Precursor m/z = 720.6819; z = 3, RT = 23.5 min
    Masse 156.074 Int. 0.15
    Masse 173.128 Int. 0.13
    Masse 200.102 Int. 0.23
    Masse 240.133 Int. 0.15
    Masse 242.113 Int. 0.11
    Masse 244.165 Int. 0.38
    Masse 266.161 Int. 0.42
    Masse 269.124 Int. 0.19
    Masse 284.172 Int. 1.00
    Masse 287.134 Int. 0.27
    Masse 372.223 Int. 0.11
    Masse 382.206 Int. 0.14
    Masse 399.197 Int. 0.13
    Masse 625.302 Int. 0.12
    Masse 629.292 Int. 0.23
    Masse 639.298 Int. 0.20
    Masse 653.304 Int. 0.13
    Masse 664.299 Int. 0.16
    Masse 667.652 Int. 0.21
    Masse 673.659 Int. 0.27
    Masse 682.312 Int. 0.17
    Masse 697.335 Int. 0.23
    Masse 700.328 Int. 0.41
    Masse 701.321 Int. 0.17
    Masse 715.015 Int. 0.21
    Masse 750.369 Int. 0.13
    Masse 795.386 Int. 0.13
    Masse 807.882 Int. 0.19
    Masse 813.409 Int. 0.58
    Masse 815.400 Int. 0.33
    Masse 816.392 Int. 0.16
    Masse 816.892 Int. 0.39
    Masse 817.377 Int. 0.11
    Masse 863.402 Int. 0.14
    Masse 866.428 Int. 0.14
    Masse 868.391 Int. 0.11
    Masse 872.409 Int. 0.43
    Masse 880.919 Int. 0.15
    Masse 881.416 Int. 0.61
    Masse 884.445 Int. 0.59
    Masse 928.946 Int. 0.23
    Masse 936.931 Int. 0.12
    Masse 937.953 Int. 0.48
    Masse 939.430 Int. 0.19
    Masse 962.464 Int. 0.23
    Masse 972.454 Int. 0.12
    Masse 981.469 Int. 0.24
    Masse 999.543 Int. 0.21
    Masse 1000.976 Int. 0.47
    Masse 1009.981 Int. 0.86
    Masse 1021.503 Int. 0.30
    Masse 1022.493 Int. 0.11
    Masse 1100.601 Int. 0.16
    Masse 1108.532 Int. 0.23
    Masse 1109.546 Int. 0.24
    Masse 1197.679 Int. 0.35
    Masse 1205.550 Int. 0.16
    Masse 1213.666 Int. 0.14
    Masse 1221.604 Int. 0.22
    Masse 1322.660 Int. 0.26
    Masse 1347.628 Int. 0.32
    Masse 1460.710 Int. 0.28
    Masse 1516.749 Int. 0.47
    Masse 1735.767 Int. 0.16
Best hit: AAGSLEDGHTLSHALATEDHK (0.99)
Elemental formula: C90H142N28O34 | Calculated monoisotopic mass: 2159.0243 Da | Error: -0.2 ppm | Intensity explained: 61% | Bonds covered: 17 of 20 | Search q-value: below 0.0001 | Protein match: Uncharacterized protein (SMACR_09166, A0A8S8ZWZ9) | Species: Sordaria macrospora
Ions assigned: y2 at 284.17, b18^2 at 881.42, y8 at 884.45, y7 at 813.41, y19-NH3^2 at 1000.98, y14 at 1516.75, b18-H2O^2 at 872.41, y2-H2O at 266.16, y6 at 700.33, b17^2 at 816.89, b14 at 1347.63, y9 at 1021.50, b15 at 1460.71, b4 at 287.13, y12 at 1322.66, y5 at 629.29, b3 at 200.10, y10 at 1108.53, y17-NH3^2 at 928.95, y11 at 1221.60, precursor-NH3^3 at 715.02, b4-H2O at 269.12, b10 at 939.43, b17-H2O^2 at 807.88, b8 at 701.32, y6-H2O at 682.31, y15^2 at 816.39, y16^2 at 880.92, y8-H2O at 866.43, b5-H2O at 382.21, y14-NH3^2 at 750.37, y3 at 399.20, y7-H2O at 795.39, y18-NH3^2 at 972.45

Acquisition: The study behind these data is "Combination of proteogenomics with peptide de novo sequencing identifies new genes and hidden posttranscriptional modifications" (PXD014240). This sample is of Sordaria macrospora origin. Experimental condition: strain: R19027 (wild type); genotype: wild type; genome: PRJNA391581; material: mycelium; time: 7 days; medium: BMM liquid medium; method: trypsin digestion, pH 8. For digestion, trypsin was used.